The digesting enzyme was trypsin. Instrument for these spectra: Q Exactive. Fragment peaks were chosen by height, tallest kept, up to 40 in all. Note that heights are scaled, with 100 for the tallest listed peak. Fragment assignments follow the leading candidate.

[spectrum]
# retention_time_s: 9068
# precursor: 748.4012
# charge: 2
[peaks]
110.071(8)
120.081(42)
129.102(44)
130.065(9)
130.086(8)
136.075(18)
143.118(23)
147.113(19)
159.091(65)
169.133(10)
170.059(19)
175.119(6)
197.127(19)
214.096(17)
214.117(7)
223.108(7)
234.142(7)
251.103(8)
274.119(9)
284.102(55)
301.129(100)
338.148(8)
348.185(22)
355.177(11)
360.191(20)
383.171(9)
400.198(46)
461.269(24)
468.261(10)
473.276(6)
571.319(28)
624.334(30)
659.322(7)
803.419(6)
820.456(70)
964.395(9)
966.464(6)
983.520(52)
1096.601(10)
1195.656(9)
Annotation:
ion	m/z
y1-H2O	129.102
y1-NH3	130.086
imm(Y)	136.075
y1	147.113
imm(W)	159.091
PV-CO internal	169.133
PV internal	197.127
NV internal	214.117
y2	234.142
b2-NH3	284.102
b2	301.129
y3	348.185
YPV internal	360.191
b3-NH3	383.171
b3	400.198
y4	461.269
VIYP internal	473.276
y5	624.334
b5-NH3	659.322
y7-NH3	803.419
y7	820.456
y8	983.520
y9	1096.601
y10	1195.656
What it could be:
1. WNVIYPVYLNSK, almost certain
Calculated mass: 1494.7871 Da
Precursor error: +0.5 ppm
Bonds covered: 9 of 11
Observed mass: 1494.788 Da
Order taken from the database: W1-N2, P6-V7